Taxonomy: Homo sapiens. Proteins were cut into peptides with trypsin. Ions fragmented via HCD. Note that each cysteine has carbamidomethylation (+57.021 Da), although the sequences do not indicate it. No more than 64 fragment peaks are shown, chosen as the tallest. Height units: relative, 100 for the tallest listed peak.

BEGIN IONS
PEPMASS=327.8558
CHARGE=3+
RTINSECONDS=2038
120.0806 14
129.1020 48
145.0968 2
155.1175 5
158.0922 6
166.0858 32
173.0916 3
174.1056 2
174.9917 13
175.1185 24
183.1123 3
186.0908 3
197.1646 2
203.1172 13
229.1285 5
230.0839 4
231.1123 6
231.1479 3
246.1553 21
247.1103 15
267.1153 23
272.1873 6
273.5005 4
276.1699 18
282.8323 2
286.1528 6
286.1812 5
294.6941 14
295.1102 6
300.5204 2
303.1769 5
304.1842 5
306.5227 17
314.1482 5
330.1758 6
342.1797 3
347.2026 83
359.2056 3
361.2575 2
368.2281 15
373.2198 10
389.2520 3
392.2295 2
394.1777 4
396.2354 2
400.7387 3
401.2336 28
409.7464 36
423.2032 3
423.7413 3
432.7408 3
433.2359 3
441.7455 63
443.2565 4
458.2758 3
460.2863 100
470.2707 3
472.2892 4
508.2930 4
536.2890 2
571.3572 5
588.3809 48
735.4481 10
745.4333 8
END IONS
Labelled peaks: 175.1185 = y1, 246.1553 = y2, 347.2026 = y3, 174.1056 = y3(2+), 460.2863 = y4, 588.3809 = y5, 294.6941 = y5(2+), 735.4481 = y6, 368.2281 = y6(2+), 441.7455 = y7(2+), 247.1103 = b2, 394.1777 = b3, 158.0922 = y1-17, 229.1285 = y2-17, 330.1758 = y3-17, 443.2565 = y4-17, 571.3572 = y5-17, 286.1812 = y5-17(2+), 409.7464 = y7-64(2+), 432.7408 = y7-18(2+), 433.2359 = y7-17(2+), 183.1123 = b2-64, 458.2758 = b4-64, 306.5227 = parent-64(3+), 145.0968 = TA-28 internal, 173.0916 = TA internal, 267.1153 = M(ox)F-28 internal, 276.1699 = FK internal, 295.1102 = M(ox)F internal, 389.2520 = FKI internal, 423.2032 = M(ox)FK internal, 536.2890 = M(ox)FKI internal, 120.0806 = imm. F
Ranking:
  VM(ox)FKITAR: 99%
Chemical formula: C44H76N12O11S
Monoisotopic mass: 980.5477 Da
Error: -2.2 ppm
Bond coverage: 7 of 7
Protein match: Sodium/potassium-transporting ATPase subunit beta-3 (ATP1B3, P54709)
Location: 271-278
Protein's organism: Homo sapiens
Order taken from the database: none